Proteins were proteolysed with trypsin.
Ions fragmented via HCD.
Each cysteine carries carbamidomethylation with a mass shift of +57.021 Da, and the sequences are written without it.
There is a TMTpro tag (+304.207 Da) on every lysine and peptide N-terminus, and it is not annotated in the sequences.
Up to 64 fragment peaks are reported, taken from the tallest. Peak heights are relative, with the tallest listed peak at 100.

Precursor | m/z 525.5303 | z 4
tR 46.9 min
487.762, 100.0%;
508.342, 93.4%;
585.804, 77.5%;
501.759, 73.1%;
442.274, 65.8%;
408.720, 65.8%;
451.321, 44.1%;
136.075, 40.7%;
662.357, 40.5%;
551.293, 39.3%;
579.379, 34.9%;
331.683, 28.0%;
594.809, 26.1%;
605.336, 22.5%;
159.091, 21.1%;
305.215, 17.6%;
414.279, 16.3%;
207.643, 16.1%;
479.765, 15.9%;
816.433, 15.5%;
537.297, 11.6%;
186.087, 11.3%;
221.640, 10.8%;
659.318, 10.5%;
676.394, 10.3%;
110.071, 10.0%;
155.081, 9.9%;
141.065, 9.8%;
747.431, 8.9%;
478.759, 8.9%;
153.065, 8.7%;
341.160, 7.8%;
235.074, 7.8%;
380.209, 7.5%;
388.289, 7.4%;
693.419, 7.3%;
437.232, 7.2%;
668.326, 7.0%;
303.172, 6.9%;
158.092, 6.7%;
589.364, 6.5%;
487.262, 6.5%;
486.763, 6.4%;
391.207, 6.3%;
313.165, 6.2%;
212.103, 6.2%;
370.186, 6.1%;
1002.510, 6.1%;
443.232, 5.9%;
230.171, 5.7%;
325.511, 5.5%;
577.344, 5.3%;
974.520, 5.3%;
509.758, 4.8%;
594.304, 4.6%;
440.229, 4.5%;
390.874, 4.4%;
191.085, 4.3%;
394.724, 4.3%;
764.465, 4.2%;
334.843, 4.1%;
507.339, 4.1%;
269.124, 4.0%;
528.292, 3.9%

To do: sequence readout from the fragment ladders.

The uncharged mass of the precursor at m/z 525.5303 (4+) is 2098.092 Da.

Here is the y series, read from the C-terminus and starting from water plus a proton (19.018):
y1 451.321: +432.303 = K(+304.21)
y2 508.342: +57.021 = G
y3 579.379: +71.037 = A
y4 693.419: +114.040 = N
y5 764.465: +71.046 = A
Beyond the last y ion, up to the whole peptide (MH+): 1334.63 = a gap that this step does not resolve

b ladder from the N-terminus, baseline proton = 1.007:
b1 442.274: +441.267 = H with the terminal +304.21
b2 605.336: +163.062 = Y
b3 662.357: +57.021 = G
b5 816.433: +154.076 = a gap, perhaps G + P
b6 1002.510: +186.077 = W

The complement of y 764.465 lies 333.13 from b 1002.510: a gap, perhaps F + W, or M(+15.99) + W

That gives HYG[154.076]W[333.13]ANAGK; these steps do not settle the rest.

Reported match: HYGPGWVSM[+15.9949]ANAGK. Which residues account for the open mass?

PG accounts for the 154.076 gap (calc. 154.074).
VSM[+15.9949] accounts for the 333.13 gap (calc. 333.136).
The peptide's calculated mass is 2098.092 Da.

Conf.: confident, 99%
Explained peaks: Imm-H 110.071 | Imm-Y 136.075 | int GP 155.081 | int AN-CO 158.092 | Imm-W 159.091 | int AN 186.087 | int GPG 212.103 | b1++ 221.640 | int SM[+15.9949] 235.074 | b2++ 303.172 | whole tag 305.215 | b3++ 331.683 | int PGW 341.160 | b4++ 380.209 | b5++ 408.720 | a1 414.279 | int PGWV 440.229 | b1 442.274 | y1 451.321 | b6++ 501.759 | y2 508.342 | b7++ 551.293 | a2 577.344 | y3 579.379 | b8-H2O++ 585.804 | b8++ 594.809 | b2 605.336 | b9-H2O++ 659.318 | b3 662.357 | b9++ 668.326 | y4-NH3 676.394 | y4 693.419 | y5-NH3 747.431 | y5 764.465 | b5 816.433 | a6 974.520 | b6 1002.510